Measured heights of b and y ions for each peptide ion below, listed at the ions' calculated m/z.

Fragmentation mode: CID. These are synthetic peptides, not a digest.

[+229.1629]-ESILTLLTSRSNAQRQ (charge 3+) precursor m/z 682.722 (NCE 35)
-----
999.629: 15.0 b7
950.544: 15.0 b15++
946.481: 60.0 y8
886.545: 55.0 b6
872.494: 95.0 b14++
859.449: 30.0 y7
844.476: 60.0 y15++
808.464: 45.0 b13++
800.960: 25.0 y14++
773.461: 100.0 b5
744.418: 20.0 y13++
715.924: 5.0 b11++
703.348: 40.0 y6
672.413: 55.0 b4
637.352: 10.0 y11++
616.316: 15.0 y5
580.810: 15.0 y10++
559.329: 40.0 b3
524.268: 10.0 y9++
502.273: 10.0 y4
446.245: 10.0 b2
431.236: 5.0 y3
359.213: 15.0 b1
303.178: 5.0 y2
-----

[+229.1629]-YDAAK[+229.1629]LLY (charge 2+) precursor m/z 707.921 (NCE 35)
-----
1022.608: 14.0 y7
907.581: 41.0 y6
836.544: 7.0 y5
765.507: 6.0 y4
650.335: 7.0 b4
617.384: 100.0 b7++
579.298: 6.0 b3
560.842: 86.0 b6++
508.260: 50.0 b2
504.300: 41.0 b5++
393.234: 8.0 b1
-----

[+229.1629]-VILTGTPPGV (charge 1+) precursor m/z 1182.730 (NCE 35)
-----
1065.651: 2.0 b9
814.524: 100.0 b6
713.476: 14.0 b5
656.454: 11.0 b4
555.407: 10.0 b3
442.323: 6.0 b2
369.213: 3.0 y4
-----

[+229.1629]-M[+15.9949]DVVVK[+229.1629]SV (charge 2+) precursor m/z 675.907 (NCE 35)
-----
974.608: 28.0 y7
859.581: 100.0 y6
789.438: 14.0 b5
760.513: 42.0 y5
690.369: 13.0 b4
661.445: 33.0 y4
617.367: 47.0 b7++
591.301: 17.0 b3
573.852: 58.0 b6++
562.376: 36.0 y3
492.233: 50.0 b2
487.808: 1.0 y7++
430.294: 9.0 y6++
377.206: 10.0 b1
331.226: 4.0 y4++
-----

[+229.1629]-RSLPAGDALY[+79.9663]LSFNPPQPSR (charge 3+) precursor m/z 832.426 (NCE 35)
-----
1814.904: 3.0 b14
1569.746: 3.0 y13
1498.709: 2.0 y12
1466.761: 1.0 b11
1385.625: 3.0 y11
1353.677: 2.0 b10
1161.080: 4.0 b19++
1142.595: 10.0 y10
1117.564: 5.0 b18++
1110.647: 4.0 b9
1069.038: 10.0 b17++
1055.504: 1.0 y19++
1029.511: 20.0 y9
1011.988: 3.0 y18++
997.563: 4.0 b8
956.482: 11.0 b15++
955.446: 5.0 y17++
942.479: 14.0 y8
926.526: 9.0 b7
907.956: 100.0 b14++
906.919: 1.0 y16++
871.401: 5.0 y15++
850.934: 6.0 b13++
842.890: 7.0 y14++
811.499: 69.0 b6
795.411: 25.0 y7
785.377: 7.0 y13++
777.400: 14.0 b12++
754.477: 5.0 b5
749.858: 4.0 y12++
733.884: 29.0 b11++
693.316: 3.0 y11++
683.440: 5.0 b4
681.368: 62.0 y6
677.342: 30.0 b10++
586.387: 16.0 b3
584.315: 10.0 y5
571.801: 3.0 y10++
555.827: 9.0 b9++
515.259: 2.0 y9++
499.285: 11.0 b8++
487.262: 2.0 y4
473.303: 9.0 b2
471.743: 1.0 y8++
463.766: 33.0 b7++
406.253: 2.0 b6++
386.271: 2.0 b1
377.742: 4.0 b5++
359.204: 9.0 y3
342.224: 1.0 b4++
341.188: 6.0 y6++
262.151: 1.0 y2
-----

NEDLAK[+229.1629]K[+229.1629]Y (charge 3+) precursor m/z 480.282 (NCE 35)
-----
629.382: 22.6 b7++
598.376: 100.0 y6++
543.241: 13.2 b5
540.863: 26.4 y5++
539.339: 30.2 y2
472.204: 18.9 b4
450.753: 26.4 b6++
448.802: 43.4 y3++
359.120: 11.3 b3
244.093: 17.0 b2
182.081: 5.7 y1
-----

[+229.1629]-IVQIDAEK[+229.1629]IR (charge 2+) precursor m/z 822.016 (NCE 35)
-----
1468.914: 9.0 b9
1355.830: 5.0 b8
1300.779: 39.0 y9
1201.710: 19.0 y8
1073.652: 18.0 y7
998.572: 13.0 b7
960.568: 23.0 y6
869.529: 4.0 b6
845.541: 100.0 y5
798.492: 87.0 b5
774.503: 5.0 y4
734.961: 14.0 b9++
683.465: 12.0 b4
678.419: 11.0 b8++
650.893: 8.0 y9++
645.461: 23.0 y3
570.381: 26.0 b3
442.323: 18.0 b2
423.274: 5.0 y5++
343.254: 25.0 b1
-----

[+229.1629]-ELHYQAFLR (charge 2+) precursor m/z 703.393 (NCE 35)
-----
1231.667: 36.0 b8
1118.583: 21.0 b7
1047.573: 61.0 y8
971.515: 19.0 b6
934.489: 69.0 y7
900.478: 26.0 b5
797.430: 50.0 y6
772.419: 24.0 b4
634.367: 24.0 y5
616.337: 18.0 b8++
609.356: 50.0 b3
559.795: 43.0 b7++
524.290: 6.0 y8++
506.309: 16.0 y4
486.261: 100.0 b6++
472.297: 47.0 b2
467.748: 4.0 y7++
450.742: 52.0 b5++
435.271: 7.0 y3
399.219: 2.0 y6++
386.713: 7.0 b4++
359.213: 56.0 b1
288.203: 4.0 y2
253.658: 1.0 y4++
-----

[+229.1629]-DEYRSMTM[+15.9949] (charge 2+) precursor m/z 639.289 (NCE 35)
-----
1112.524: 6.0 b7
1011.477: 9.0 b6
933.380: 35.0 y7
880.436: 2.0 b5
804.338: 65.0 y6
793.404: 10.0 b4
556.766: 100.0 b7++
506.242: 33.0 b6++
485.173: 5.0 y4
474.240: 89.0 b2
467.194: 6.0 y7++
440.722: 18.0 b5++
398.141: 5.0 y3
397.206: 25.0 b4++
345.197: 55.0 b1
267.101: 14.0 y2
-----

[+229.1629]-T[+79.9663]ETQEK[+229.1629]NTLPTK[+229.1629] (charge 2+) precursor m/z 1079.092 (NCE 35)
-----
1747.000: 5.0 y11
1617.958: 13.0 y10
1583.808: 24.0 b9
1516.910: 9.0 y9
1470.724: 8.0 b8
1388.851: 9.0 y8
1369.677: 9.0 b7
1259.809: 23.0 y7
1255.634: 5.0 b6
902.551: 20.0 y6
898.376: 49.0 b5
891.458: 90.0 b11++
874.004: 49.0 y11++
809.482: 15.0 y10++
792.408: 5.0 b9++
788.508: 18.0 y5
769.333: 20.0 b4
758.959: 16.0 y9++
735.866: 21.0 b8++
687.460: 44.0 y4
685.342: 3.0 b7++
641.274: 3.0 b3
630.408: 10.0 y7++
628.320: 5.0 b6++
574.376: 100.0 y3
477.323: 10.0 y2
451.779: 3.0 y6++
411.184: 14.0 b1
376.276: 61.0 y1
-----

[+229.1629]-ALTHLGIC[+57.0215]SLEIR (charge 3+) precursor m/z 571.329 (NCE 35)
-----
1060.582: 12.0 y9
947.498: 78.0 y8
935.588: 2.0 b7
890.476: 16.0 y7
822.503: 3.0 b6
777.392: 73.0 y6
769.434: 49.0 b12++
765.482: 5.0 b5
712.892: 100.0 b11++
652.398: 64.0 b4
648.371: 11.0 b10++
617.362: 30.0 y5
599.324: 8.0 y10++
591.829: 10.0 b9++
548.313: 33.0 b8++
530.330: 47.0 y4
515.339: 44.0 b3
474.253: 4.0 y8++
468.297: 39.0 b7++
445.742: 8.0 y7++
417.246: 10.0 y3
414.291: 12.0 b2
411.755: 75.0 b6++
389.200: 5.0 y6++
383.245: 28.0 b5++
326.703: 73.0 b4++
301.207: 4.0 b1
288.203: 41.0 y2
175.119: 11.0 y1
-----

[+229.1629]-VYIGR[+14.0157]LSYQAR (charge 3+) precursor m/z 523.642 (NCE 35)
-----
1195.704: 1.0 b8
737.394: 28.0 y6
697.903: 53.0 b10++
662.407: 100.0 b4
624.310: 32.0 y5
620.844: 20.0 y10++
605.386: 15.0 b3
598.355: 15.0 b8++
539.312: 4.0 y9++
537.278: 13.0 y4
516.824: 7.0 b7++
492.302: 19.0 b2
482.770: 4.0 y8++
473.308: 3.0 b6++
454.259: 2.0 y7++
416.766: 18.0 b5++
374.215: 5.0 y3
369.201: 2.0 y6++
329.239: 11.0 b1
246.156: 2.0 y2
175.119: 9.0 y1
-----

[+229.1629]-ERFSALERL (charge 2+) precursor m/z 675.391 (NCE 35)
-----
1062.578: 24.0 b7
991.568: 4.0 y8
933.536: 4.0 b6
835.467: 9.0 y7
820.451: 1.0 b5
749.414: 1.0 b4
688.399: 3.0 y6
662.382: 2.0 b3
609.843: 100.0 b8++
601.367: 18.0 y5
531.793: 9.0 b7++
530.330: 1.0 y4
515.314: 4.0 b2
496.288: 19.0 y8++
467.271: 2.0 b6++
410.729: 1.0 b5++
359.213: 7.0 b1
288.203: 10.0 y2
-----